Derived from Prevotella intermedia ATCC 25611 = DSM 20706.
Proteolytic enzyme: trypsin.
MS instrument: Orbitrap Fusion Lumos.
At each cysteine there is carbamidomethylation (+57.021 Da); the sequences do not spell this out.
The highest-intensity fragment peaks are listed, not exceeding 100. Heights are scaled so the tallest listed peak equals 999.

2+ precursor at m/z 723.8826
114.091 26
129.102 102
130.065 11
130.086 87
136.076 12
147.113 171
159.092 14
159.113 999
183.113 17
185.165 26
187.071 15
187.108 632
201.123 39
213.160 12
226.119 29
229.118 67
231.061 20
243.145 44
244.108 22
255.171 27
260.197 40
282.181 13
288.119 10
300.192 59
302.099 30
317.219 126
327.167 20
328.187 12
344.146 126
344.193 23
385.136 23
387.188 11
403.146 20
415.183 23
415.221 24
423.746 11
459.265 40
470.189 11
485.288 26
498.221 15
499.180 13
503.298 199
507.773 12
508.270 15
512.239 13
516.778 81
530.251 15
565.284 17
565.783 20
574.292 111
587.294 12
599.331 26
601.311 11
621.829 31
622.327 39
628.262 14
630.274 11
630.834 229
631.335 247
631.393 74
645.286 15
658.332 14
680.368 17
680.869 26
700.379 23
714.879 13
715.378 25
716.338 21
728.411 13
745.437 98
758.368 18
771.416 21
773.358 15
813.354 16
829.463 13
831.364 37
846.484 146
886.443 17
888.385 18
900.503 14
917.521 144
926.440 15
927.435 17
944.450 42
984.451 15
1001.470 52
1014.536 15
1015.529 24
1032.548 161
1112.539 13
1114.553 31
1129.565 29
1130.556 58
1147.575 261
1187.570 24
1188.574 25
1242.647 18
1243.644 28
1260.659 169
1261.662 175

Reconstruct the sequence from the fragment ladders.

The precursor at m/z 723.8826, charge 2+, has a neutral mass of 1445.751 Da.

Series: y; read from: C-terminus; start: water plus a proton (19.018):
y1 147.113: +128.095 = K
y2 260.197: +113.084 = L/I
y3 317.219: +57.022 = G
y4 503.298: +186.079 = W
y5 631.393: +128.095 = K
y6 745.437: +114.044 = N
y7 846.484: +101.047 = T
y8 917.521: +71.037 = A
y9 1032.548: +115.027 = D
y10 1147.575: +115.027 = D
y11 1260.659: +113.084 = L/I
Gap between the last y ion and the whole peptide (MH+): 186.10 = a gap consistent with W, or S + V

For the b series, read from the N-terminus and start from a proton (1.007):
b2 187.108: +186.101 = a gap consistent with S + V
b3 300.192: +113.084 = L/I
b4 415.221: +115.029 = D
b5 530.251: +115.030 = D
b(n) 1130.556: +600.305 = an unresolved gap
b(n) 1187.570: +57.014 = G
Step from the last b ion to MH+ less water: 241.18 = a gap consistent with K + L/I

Together the steps give {186.101}LDDATNKWGLK, with each open stretch written as its mass. L stands for leucine or isoleucine, which have the same mass.

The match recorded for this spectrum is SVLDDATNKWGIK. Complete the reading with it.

186.101 = SV (calculated 186.100)
Whole peptide: calculated 1445.751 Da, measured 1445.751.

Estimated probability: 99%
Assigned peaks:
- 129.102: y1-18
- 130.086: y1-17
- 147.113: y1
- 159.092: immonium W
- 159.113: a2
- 185.165: VL-28 internal
- 187.071: DA internal
- 187.108: b2
- 201.123: LD-28 internal
- 213.160: VL internal
- 229.118: LD internal
- 231.061: DD internal
- 243.145: NK internal
- 244.108: WG internal
- 260.197: y2
- 282.181: b3-18
- 288.119: DAT internal
- 300.192: b3
- 302.099: DDA internal
- 317.219: y3
- 328.187: VLD internal
- 344.146: LDD internal
- 344.193: TNK internal
- 403.146: DDAT internal
- 415.183: LDDA internal
- 415.221: b4
- 423.746: y7^2+
- 459.265: y8^2+
- 485.288: y4-18
- 503.298: y4
- 507.773: y9-18^2+
- 508.270: y9-17^2+
- 512.239: b5-18
- 516.778: y9^2+
- 530.251: b5
- 565.284: y10-18^2+
- 565.783: b10^2+
- 574.292: y10^2+
- 621.829: y11-18^2+
- 622.327: y11-18^2+ M+1
- 630.834: y11^2+
- 631.335: y11^2+ M+1
- 631.393: y5
- 680.368: y12^2+
- 680.869: y12^2+ M+1
- 714.879: prec-18^2+
- 728.411: y6-17
- 745.437: y6
- 829.463: y7-17
- 846.484: y7
- 900.503: y8-17
- 917.521: y8
- 927.435: b9-17
- 1014.536: y9-18
- 1015.529: y9-17
- 1032.548: y9
- 1112.539: b10-18
- 1129.565: y10-18
- 1130.556: b10
- 1147.575: y10
- 1187.570: b11
- 1188.574: b11 M+1
- 1242.647: y11-18
- 1243.644: y11-17
- 1260.659: y11
- 1261.662: y11 M+1